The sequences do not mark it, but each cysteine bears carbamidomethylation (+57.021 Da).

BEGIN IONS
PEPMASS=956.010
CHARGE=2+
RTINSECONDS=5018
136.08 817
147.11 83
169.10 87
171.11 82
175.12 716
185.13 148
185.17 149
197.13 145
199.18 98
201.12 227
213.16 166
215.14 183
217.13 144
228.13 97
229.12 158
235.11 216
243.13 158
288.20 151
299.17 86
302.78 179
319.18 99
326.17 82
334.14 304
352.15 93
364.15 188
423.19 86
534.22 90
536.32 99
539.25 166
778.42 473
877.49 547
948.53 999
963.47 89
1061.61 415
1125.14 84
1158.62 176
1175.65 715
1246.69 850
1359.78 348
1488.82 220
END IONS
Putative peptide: STYAELANLAVNQTFIR
Conf.: strong
Mods: none
Backbone bonds with an ion: 12 of 16
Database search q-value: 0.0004
Order taken from the database: S1-Y3, N12-Q13, T14-F15
Matched peaks: 136.08 (Y immonium) | 171.11 (internal AV) | 175.12 (y(1)) | 185.13 (internal LA) | 215.14 (internal EL-CO) | 228.13 (internal NL) | 235.11 (internal YA) | 243.13 (internal EL) | 288.20 (y(2)) | 299.17 (internal LAN) | 334.14 (b(3)-H2O) | 352.15 (b(3)) | 364.15 (internal YAE) | 423.19 (b(4)) | 534.22 (b(5)-H2O) | 536.32 (y(4)) | 778.42 (y(6)) | 877.49 (y(7)) | 948.53 (y(8)) | 1061.61 (y(9)) | 1158.62 (y(10)-NH3) | 1175.65 (y(10)) | 1246.69 (y(11)) | 1359.78 (y(12)) | 1488.82 (y(13))

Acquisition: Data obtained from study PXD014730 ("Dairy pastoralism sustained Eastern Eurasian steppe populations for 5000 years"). Recorded for this sample: organism: Homo sapiens (ancient); material: dental calculus; extract: demineralized, SP3 protein extraction. The digestion used trypsin. Spectrometer: Q Exactive.